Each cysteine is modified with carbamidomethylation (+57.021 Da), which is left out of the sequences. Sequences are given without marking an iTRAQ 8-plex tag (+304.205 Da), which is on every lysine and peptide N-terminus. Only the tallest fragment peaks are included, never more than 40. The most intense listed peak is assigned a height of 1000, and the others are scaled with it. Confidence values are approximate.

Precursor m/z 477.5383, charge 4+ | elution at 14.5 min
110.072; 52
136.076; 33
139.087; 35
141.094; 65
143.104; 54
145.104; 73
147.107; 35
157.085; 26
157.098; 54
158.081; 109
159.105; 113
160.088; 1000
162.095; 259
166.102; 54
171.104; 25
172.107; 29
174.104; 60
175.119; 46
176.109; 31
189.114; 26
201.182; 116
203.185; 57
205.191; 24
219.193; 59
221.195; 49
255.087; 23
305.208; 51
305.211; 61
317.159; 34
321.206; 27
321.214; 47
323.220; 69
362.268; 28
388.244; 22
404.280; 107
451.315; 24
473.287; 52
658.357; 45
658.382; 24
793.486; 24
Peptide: VVGKEQGQNLAR - 90%
Modified residues: only the fixed ones
Molecular formula: C68[13C]14H143N25[15N]2O24
Calculated mass: 1906.1210 Da
Mass error: +1.6 ppm
Bond coverage: 4 of 11
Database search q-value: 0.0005
Measured neutral mass: 1906.124 Da
Assignments: 404.280 b1, 305.211 whole tag, 473.287 y4, 175.119 y1, 658.357 y6

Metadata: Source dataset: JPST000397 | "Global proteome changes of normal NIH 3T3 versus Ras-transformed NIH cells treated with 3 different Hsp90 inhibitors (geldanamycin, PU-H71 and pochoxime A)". The biological source of the sample is Mus musculus. Recorded for this sample: material: cultured fibroblast cells; time: 24 h treatment; medium: DMEM with 10% fetal bovine serum; mixed in run: normal NIH-3T3 and Ras-transformed NIH-3T3 cells treated with vehicle (DMSO), geldanamycin, PU-H71 or pochoxime A. Proteolysis was carried out with trypsin. Instrument for these spectra: TripleTOF 5600.